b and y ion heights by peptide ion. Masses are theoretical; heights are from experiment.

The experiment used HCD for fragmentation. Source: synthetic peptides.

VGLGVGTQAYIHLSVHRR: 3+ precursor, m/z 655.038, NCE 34
  157.097	11% = b2
  175.119	31% = y1
  270.181	4% = b3
  327.203	10% = b4
  452.765	3% = y7++
  590.839	4% = y9++
  626.357	13% = y10++
  690.386	12% = y11++
  740.910	14% = y12++
  769.421	100% = y13++
  818.955	22% = y14++
  847.466	90% = y15++
  904.008	11% = y16++
  932.519	35% = y17++

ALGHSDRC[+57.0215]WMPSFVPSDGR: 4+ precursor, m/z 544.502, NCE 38
  175.119	13% = y1
  185.128	4% = b2
  232.140	51% = y2
  242.150	4% = b3
  266.130	30% = y5++
  347.167	7% = y3
  379.209	6% = b4
  434.199	28% = y4
  449.203	7% = b8++
  531.252	100% = y5
  532.247	22% = y13+++
  542.243	29% = b9++
  581.268	1% = b6
  581.269	1% = b15+++
  607.763	21% = b10++
  630.321	1% = y6
  656.290	2% = b11++
  699.806	5% = b12++
  737.369	1% = b7
  897.400	6% = b8
  1083.479	7% = b9
  1214.519	15% = b10

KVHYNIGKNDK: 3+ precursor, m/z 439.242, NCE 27
  147.113	27% = y1
  228.171	11% = b2
  281.153	16% = y5++
  321.672	20% = b5++
  476.248	27% = y8++
  544.778	100% = y9++
  561.299	88% = y5
  585.307	20% = b10++
  594.312	93% = y10++
  642.336	13% = b5
  674.383	31% = y6

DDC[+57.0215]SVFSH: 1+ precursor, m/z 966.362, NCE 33
  156.077	100% = y1
  231.061	12% = b2
  243.109	59% = y2
  390.177	57% = y3
  391.092	21% = b3
  478.124	15% = b4
  489.246	10% = y4
  576.278	5% = y5
  577.192	9% = b5
  724.261	2% = b6
  736.308	7% = y6
  851.335	4% = y7

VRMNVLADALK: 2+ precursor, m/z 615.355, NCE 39
  147.113	31% = y1
  256.177	2% = b2
  260.197	13% = y2
  300.668	2% = b5++
  331.234	8% = y3
  357.210	4% = b6++
  387.217	1% = b3
  392.729	2% = b7++
  446.261	3% = y4
  450.242	2% = b8++
  501.260	7% = b4
  517.298	2% = y5
  600.329	30% = b5
  630.382	2% = y6
  713.413	11% = b6
  729.451	1% = y7
  784.450	7% = b7
  843.493	1% = y8
  899.477	100% = b8
  970.514	30% = b9
  974.534	1% = y9
  1083.598	6% = b10

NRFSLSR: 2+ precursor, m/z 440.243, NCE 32
  175.119	77% = y1
  253.130	2% = b4++
  262.151	15% = y2
  271.151	25% = b2
  305.171	2% = y5++
  353.188	2% = b6++
  375.235	13% = y3
  383.222	11% = y6++
  418.220	5% = b3
  462.267	55% = y4
  505.252	26% = b4
  609.336	100% = y5
  618.336	43% = b5
  705.368	35% = b6

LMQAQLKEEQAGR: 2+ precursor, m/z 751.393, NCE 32
  175.119	8% = y1
  232.140	10% = y2
  245.132	21% = b2
  303.178	11% = y3
  373.190	41% = b3
  409.212	4% = y7++
  431.236	21% = y4
  444.228	25% = b4
  465.754	2% = y8++
  529.783	9% = y9++
  560.279	39% = y5
  565.302	36% = y10++
  572.286	16% = b5
  629.331	59% = y11++
  685.370	11% = b6
  689.321	73% = y6
  694.851	62% = y12++
  817.416	100% = y7
  930.500	96% = y8
  942.508	7% = b8
  1058.559	58% = y9
  1071.550	4% = b9
  1129.596	77% = y10
  1199.609	2% = b10
  1257.655	38% = y11

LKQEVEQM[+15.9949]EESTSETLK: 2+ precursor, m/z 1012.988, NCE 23
  147.113	16% = y1
  242.186	40% = b2
  260.197	23% = y2
  361.245	39% = y3
  370.245	39% = b3
  490.287	23% = y4
  499.287	38% = b4
  577.319	35% = y5
  598.356	78% = b5
  678.367	23% = y6
  727.398	60% = b6
  765.399	47% = y7
  855.457	25% = b7
  883.393	41% = b15++
  892.399	86% = y15++
  894.441	35% = y8
  939.935	29% = b16++
  956.446	30% = y16++
  1002.492	29% = b8
  1023.484	51% = y9
  1131.535	23% = b9
  1170.519	57% = y10
  1260.578	33% = b10
  1298.578	65% = y11
  1427.621	100% = y12
  1448.657	12% = b12
  1526.689	47% = y13
  1655.732	40% = y14
  1664.732	22% = b14
  1765.780	15% = b15
  1783.790	15% = y15
  1911.885	9% = y16

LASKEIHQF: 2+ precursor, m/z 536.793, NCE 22
  166.086	4% = y1
  185.128	19% = b2
  294.145	26% = y2
  431.204	18% = y3
  444.732	44% = y7++
  454.253	100% = b8++
  480.251	27% = y8++
  529.298	9% = b5
  544.288	15% = y4
  642.382	14% = b6
  673.330	14% = y5
  779.441	60% = b7
  801.425	5% = y6
  888.457	38% = y7
  959.495	5% = y8

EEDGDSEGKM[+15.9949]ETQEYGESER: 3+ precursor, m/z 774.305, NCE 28
  175.119	9% = y1
  259.092	30% = b2
  370.664	7% = y6++
  391.194	31% = y3
  549.739	6% = y9++
  577.258	83% = y5
  740.321	100% = y6
  780.336	51% = y13++
  844.857	18% = y14++
  869.364	76% = y7
  888.373	46% = y15++
  945.887	10% = y16++
  974.397	35% = y17++
  997.422	39% = y8
  1031.911	82% = y18++

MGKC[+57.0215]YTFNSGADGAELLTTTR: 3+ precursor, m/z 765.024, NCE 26
  175.119	8% = y1
  189.069	2% = b2
  276.167	7% = y2
  317.164	5% = b3
  377.214	22% = y3
  477.195	7% = b4
  478.262	82% = y4
  501.712	7% = b8++
  545.228	6% = b9++
  573.739	9% = b10++
  574.301	2% = y11++
  591.346	100% = y5
  609.258	5% = b11++
  640.258	15% = b5
  646.328	4% = y13++
  666.771	18% = b12++
  695.282	10% = b13++
  703.350	3% = y14++
  704.430	77% = y6
  730.800	11% = b14++
  741.306	16% = b6
  795.322	21% = b15++
  833.473	90% = y7
  851.864	8% = b16++
  888.374	19% = b7
  904.510	27% = y8
  908.406	2% = b17++
  961.531	66% = y9
  1002.417	14% = b8
  1053.002	3% = y19++
  1076.558	65% = y10
  1081.513	6% = y20++
  1089.449	5% = b9
  1146.471	4% = b10
  1147.595	16% = y11
  1204.617	22% = y12
  1217.508	5% = b11
  1291.649	14% = y13
  1332.535	6% = b12
  1389.556	3% = b13
  1405.692	2% = y14
  1460.593	3% = b14
  1589.636	4% = b15

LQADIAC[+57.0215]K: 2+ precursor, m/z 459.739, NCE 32
  147.113	13% = y1
  242.150	49% = b2
  246.136	1% = y4++
  303.649	1% = y5++
  307.143	74% = y2
  313.187	5% = b3
  339.168	1% = y6++
  378.181	63% = y3
  403.197	2% = y7++
  428.214	3% = b4
  491.265	41% = y4
  541.298	1% = b5
  606.292	22% = y5
  612.335	1% = b6
  677.329	100% = y6
  805.387	13% = y7